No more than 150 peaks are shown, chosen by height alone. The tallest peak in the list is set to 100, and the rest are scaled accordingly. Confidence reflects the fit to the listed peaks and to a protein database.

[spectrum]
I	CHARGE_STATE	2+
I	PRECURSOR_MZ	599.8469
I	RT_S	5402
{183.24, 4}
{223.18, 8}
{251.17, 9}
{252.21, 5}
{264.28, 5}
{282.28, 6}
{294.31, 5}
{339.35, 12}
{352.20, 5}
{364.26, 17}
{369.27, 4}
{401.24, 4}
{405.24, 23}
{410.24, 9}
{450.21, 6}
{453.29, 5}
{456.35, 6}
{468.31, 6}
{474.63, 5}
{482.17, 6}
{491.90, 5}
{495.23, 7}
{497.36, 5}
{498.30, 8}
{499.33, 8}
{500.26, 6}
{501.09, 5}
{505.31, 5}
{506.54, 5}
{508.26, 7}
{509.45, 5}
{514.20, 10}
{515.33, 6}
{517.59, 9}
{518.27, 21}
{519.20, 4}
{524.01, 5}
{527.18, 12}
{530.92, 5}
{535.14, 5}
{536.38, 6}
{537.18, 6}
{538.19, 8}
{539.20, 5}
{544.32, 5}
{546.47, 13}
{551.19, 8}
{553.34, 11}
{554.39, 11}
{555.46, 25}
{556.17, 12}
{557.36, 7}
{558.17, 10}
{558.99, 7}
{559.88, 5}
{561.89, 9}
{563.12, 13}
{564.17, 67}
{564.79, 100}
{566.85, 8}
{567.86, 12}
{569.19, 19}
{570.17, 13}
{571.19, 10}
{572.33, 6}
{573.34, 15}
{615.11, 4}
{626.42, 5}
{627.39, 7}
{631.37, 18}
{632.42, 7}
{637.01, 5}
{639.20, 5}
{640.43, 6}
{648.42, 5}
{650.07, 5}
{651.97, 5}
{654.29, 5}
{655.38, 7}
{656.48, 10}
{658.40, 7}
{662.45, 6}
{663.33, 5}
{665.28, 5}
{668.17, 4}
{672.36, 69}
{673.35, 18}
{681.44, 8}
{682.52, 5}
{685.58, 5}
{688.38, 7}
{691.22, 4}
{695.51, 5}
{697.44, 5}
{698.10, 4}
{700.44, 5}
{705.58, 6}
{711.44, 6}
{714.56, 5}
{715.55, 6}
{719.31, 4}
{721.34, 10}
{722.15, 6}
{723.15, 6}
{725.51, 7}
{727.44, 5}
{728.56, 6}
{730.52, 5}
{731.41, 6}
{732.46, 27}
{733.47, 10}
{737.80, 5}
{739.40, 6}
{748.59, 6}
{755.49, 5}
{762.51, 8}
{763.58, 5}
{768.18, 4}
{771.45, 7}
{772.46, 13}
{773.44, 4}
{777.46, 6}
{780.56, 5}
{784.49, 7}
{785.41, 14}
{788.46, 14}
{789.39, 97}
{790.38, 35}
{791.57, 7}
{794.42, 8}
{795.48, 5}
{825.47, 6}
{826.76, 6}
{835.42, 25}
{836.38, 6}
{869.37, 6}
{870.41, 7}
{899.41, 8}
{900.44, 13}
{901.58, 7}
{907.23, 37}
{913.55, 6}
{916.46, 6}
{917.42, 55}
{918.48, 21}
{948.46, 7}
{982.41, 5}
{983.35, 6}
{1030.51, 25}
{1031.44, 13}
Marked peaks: 405.24: y3 +GYR(+10) | 518.27: y4 +L | 631.37: y5 +L | 732.46: y6 +T | 789.39: y7 +G | 917.42: y8 +Q | 1030.51: y9 +L | 564.79: y10^2 +P | 410.24: b4 | 681.44: b7 +GTL | 794.42: b8 +L | 771.45: y7-18 | 900.44: y8-17 | 551.19: b6-17 | 777.46: b8-17 | 519.20: y4+i | 632.42: y5+i | 733.47: y6+i | 790.38: y7+i | 795.48: b8+i | 901.58: y8-17+i | 918.48: y8+i | 1031.44: y9+i
ID: APLQGTLLGYR(+10)
Estimated confidence: very high, 99%
Modified residues: a heavy SILAC label on R11; Elemental formula: C48[13C]6H89N11[15N]4O15; Intensity explained: 33%; Cleavages seen: 8 of 10; Source protein: Tyrosine-protein kinase receptor UFO (AXL, P30530); Precursor neutral mass: 1197.679 Da

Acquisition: organism=Homo sapiens. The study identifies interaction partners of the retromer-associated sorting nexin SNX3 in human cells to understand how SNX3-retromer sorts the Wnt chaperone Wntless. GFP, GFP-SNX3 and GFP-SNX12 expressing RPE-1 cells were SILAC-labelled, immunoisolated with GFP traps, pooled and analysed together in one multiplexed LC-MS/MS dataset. Sample conditions: strain: RPE-1; material: cell lysate; extract: GFP nanotrap immunoprecipitation; silac channels: GFP (light), GFP-SNX3 (medium), GFP-SNX12 (heavy). Proteins were digested with trypsin. For these measurements the instrument was LTQ Orbitrap Velos and fragmentation was done by CID. Fragment tolerance: 0.5 m/z.